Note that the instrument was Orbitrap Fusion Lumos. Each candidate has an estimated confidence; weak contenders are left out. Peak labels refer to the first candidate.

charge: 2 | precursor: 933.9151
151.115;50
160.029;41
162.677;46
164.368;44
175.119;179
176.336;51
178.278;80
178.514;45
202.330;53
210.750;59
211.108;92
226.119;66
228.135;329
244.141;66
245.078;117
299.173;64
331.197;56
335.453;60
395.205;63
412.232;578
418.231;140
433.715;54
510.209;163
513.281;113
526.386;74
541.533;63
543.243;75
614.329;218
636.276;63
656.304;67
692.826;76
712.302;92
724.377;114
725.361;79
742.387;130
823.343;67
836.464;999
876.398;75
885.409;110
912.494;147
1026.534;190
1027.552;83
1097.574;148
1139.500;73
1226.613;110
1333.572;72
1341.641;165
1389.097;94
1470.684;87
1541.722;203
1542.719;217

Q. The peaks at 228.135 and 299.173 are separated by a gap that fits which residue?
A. The gap amounts to 71.038; the matching residue is alanine (A) at residue mass 71.037.

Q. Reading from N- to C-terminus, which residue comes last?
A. That is arginine (R).

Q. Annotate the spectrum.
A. 175.119: y1, 510.209: y4, 712.302: y6, 228.135: b2, 299.173: b3, 543.243: b5, 244.141: y2-H3PO4, 412.232: y4-H3PO4, 513.281: y5-H3PO4, 614.329: y6-H3PO4, 742.387: y7-H3PO4, 823.343: y7-NH3, 912.494: y9-H3PO4, 1026.534: y10-H3PO4, 1097.574: y11-H3PO4, 1226.613: y12-H3PO4, 1341.641: y13-H3PO4, 1470.684: y14-H3PO4, 1541.722: y15-H3PO4, 211.108: b2-NH3, 245.078: internal ED, 1027.552: y10-H3PO4 13C, 1542.719: y15-H3PO4 13C

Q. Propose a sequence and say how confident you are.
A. VQAEDEANGLQTTPAS(+79.97)R - very high

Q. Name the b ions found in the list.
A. b2, b3 and b5.

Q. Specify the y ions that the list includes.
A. y1, y4 and y6.

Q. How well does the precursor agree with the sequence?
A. We calculate m/z 933.9151, so the error is 0.0 ppm.

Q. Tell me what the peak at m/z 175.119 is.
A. That's y1 at m/z 175.119, in other words the last residue (R), charge 1+.